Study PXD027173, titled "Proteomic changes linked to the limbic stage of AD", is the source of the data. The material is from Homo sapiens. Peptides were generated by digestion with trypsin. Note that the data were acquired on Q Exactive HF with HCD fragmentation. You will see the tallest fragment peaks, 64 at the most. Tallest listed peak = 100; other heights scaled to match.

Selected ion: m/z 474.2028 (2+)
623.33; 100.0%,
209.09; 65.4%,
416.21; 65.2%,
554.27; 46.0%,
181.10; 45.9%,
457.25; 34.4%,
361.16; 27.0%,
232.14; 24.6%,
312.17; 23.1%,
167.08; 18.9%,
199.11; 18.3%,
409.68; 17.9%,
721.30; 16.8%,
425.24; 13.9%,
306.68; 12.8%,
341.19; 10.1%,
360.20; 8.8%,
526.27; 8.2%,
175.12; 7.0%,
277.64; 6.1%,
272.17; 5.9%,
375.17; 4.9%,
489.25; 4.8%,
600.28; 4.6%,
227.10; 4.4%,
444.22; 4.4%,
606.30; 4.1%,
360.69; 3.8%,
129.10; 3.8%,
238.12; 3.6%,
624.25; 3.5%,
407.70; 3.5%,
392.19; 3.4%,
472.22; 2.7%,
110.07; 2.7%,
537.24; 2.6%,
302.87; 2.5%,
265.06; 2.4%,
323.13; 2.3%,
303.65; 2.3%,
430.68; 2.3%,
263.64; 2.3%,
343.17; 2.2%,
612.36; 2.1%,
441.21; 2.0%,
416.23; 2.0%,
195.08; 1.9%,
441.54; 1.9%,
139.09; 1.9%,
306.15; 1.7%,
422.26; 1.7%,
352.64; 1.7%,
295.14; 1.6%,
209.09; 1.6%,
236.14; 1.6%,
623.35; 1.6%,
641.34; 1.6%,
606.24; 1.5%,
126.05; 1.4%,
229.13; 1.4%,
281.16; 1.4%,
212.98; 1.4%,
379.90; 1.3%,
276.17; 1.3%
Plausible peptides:
* EPPS[Phospho]PQGR, secure
Modifications: phosphorylation on S4
Formula: C36H59N12O16P
Monoisotopic mass: 946.3910 Da
Intensity explained: 55%
Cleavages seen: 7 of 7
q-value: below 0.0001
Protein match: MAP kinase-activating death domain protein (MADD, Q8WXG6)
Protein's organism: Homo sapiens
Stretches of unproven order: none
Fragment matches: 175.12: y1, 232.14: y2, 360.20: y3, 457.25: y4, 229.13: y4 2+, 624.25: y5, 721.30: y6, 361.16: y6 2+, 409.68: y7 2+, 227.10: b2, 343.17: y3-NH3, 526.27: y5-H3PO4, 606.24: y5-H2O, 263.64: y5-H3PO4 2+, 623.33: y6-H3PO4, 312.17: y6-H3PO4 2+, 352.64: y6-NH3 2+, 360.69: y7-H3PO4 2+, 209.09: b2-H2O, 306.15: b3-H2O, 199.11: a2, 265.06: internal PS[Phospho]